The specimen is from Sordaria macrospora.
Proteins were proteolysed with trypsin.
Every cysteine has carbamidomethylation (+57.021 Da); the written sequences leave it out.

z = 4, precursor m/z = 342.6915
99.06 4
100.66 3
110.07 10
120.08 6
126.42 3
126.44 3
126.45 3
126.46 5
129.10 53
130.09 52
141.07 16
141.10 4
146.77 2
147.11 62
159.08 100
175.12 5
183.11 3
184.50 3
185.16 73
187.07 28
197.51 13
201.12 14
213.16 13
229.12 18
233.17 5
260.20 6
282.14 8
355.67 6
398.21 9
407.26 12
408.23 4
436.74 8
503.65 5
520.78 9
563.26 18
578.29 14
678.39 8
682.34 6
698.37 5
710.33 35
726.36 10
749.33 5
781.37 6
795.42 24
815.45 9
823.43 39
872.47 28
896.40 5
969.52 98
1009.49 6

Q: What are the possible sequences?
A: {"VIDAPGHRDFIK": "firm"}

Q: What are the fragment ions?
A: 110.07 (imm. H) | 120.08 (imm. F) | 129.10 (y1-H2O) | 130.09 (y1-NH3) | 147.11 (y1) | 159.08 (int(DA-CO)) | 185.16 (a2) | 187.07 (int(DA)) | 201.12 (int(ID-CO)) | 213.16 (b2) | 229.12 (int(ID)) | 260.20 (y2) | 407.26 (y3) | 408.23 (y6++) | 436.74 (y7++) | 520.78 (y9++) | 563.26 (int(PGHRD)) | 578.29 (y10++) | 678.39 (y5) | 710.33 (int(PGHRDF)) | 815.45 (y6) | 872.47 (y7) | 969.52 (y8)

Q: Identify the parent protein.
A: Elongation factor 1-alpha (TEF, Q09069), residues 90 to 101.